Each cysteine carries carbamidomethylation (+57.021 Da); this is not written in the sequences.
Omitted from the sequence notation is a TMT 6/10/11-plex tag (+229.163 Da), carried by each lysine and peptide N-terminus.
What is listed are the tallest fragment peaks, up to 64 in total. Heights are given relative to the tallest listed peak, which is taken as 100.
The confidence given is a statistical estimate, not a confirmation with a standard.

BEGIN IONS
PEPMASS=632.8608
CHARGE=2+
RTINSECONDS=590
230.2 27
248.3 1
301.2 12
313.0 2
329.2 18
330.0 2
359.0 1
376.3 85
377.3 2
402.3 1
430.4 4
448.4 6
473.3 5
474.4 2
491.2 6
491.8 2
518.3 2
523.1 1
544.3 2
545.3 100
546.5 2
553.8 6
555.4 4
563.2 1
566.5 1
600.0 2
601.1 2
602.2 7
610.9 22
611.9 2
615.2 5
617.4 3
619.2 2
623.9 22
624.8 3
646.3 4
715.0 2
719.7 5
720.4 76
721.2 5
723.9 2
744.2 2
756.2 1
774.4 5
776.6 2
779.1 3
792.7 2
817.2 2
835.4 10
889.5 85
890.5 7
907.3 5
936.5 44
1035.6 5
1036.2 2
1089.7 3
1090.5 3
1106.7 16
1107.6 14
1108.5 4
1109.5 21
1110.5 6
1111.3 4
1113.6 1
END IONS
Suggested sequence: VTDTQDK (confidence 0.99)
Modified residues: only the fixed ones
Molecular formula: C48[13C]8H95N11[15N]2O19
Precursor mass error: -0.5 ppm
Explained intensity: 69%
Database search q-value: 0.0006
Source protein: Butyrophilin-like protein 10 (Btnl10, Q9JK39)
Protein positions: 156-162
Observed mass: 1263.707 Da
Residues the ladder does not order: none
Interpreted peaks:
a1: 301.2
b1: 329.2
y1: 376.3
y1 iso1: 377.3
a2: 402.3
b2: 430.4
y2-H2O: 473.3
b3: 545.3
b3 iso1: 546.5
p-H2O++: 623.9
b4: 646.3
y4: 720.4
y4 iso1: 721.2
b5: 774.4
y5: 835.4
b6: 889.5
b6 iso1: 890.5
y6: 936.5

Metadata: The study covers Homo sapiens and Mus musculus. Sample conditions: material: sorted blood reticulocytes; method: TMT multiplexed, SPS-MS3 with FAIMS; fraction: BPRP fraction 10. The digestion used trypsin. Fragmentation: CID. Expect fragment mass errors of up to 0.5 m/z.